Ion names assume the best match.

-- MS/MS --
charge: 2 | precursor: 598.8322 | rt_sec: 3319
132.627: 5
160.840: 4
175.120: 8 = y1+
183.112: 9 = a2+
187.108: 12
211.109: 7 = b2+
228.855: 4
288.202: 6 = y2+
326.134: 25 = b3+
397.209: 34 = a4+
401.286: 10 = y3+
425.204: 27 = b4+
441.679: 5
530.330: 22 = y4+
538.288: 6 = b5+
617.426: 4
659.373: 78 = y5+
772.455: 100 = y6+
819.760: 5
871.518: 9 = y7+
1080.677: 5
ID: [Gln->pyro-Glu]-QVDVIEEILR (confidence 0.99)
Modifications: cyclisation to pyroglutamate on the N-terminus
Theoretical neutral mass: 1195.6449 Da
Precursor mass error: +4.2 ppm
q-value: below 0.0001
Protein match: Phenylalanine--tRNA ligase beta subunit (pheT, F0R9Z1)
Measured neutral mass: 1195.650 Da

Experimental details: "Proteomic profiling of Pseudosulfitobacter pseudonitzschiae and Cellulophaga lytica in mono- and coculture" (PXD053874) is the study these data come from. The study covers Cellulophaga lytica and Pseudosulfitobacter pseudonitzschiae. Recorded for this sample: material: cells from agar colonies; medium: RMAR agar (1.2% agar). The proteins had been digested by trypsin. The mass spectrometer used was Orbitrap Exploris 480, with HCD as the fragmentation method.